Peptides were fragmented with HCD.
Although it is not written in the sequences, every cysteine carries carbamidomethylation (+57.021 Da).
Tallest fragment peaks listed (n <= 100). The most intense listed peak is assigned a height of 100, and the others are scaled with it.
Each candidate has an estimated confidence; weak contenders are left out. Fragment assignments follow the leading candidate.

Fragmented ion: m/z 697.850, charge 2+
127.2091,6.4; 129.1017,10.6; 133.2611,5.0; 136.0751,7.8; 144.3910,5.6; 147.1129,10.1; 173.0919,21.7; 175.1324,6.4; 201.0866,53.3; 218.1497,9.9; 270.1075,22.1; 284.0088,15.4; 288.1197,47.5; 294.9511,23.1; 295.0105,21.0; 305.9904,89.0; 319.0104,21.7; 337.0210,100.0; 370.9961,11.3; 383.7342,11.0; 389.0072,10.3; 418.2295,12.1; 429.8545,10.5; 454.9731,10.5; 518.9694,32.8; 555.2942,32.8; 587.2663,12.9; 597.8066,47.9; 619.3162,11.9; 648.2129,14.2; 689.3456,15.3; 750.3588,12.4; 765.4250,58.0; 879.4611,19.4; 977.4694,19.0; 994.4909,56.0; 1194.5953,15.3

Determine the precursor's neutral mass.
A neutral mass of 1393.685 Da follows from (m/z − 1.00728) × 2.

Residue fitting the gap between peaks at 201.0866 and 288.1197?
The match is serine (S): gap 87.0331, residue mass 87.0320.

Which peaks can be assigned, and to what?
- 147.1129: y1
- 218.1497: y2
- 418.2295: y4
- 555.2942: y5
- 765.4250: y7
- 879.4611: y8
- 994.4909: y9
- 1194.5953: y11
- 597.8066: y11^2
- 201.0866: b2
- 288.1197: b3
- 977.4694: b9
- 129.1017: y1-H2O
- 270.1075: b3-H2O
- 173.0919: a2
- 689.3456: precursor-NH3^2
- 619.3162: PLHEAA internal

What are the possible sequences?
AESIDNPLHEAAK
Posterior probability: 99%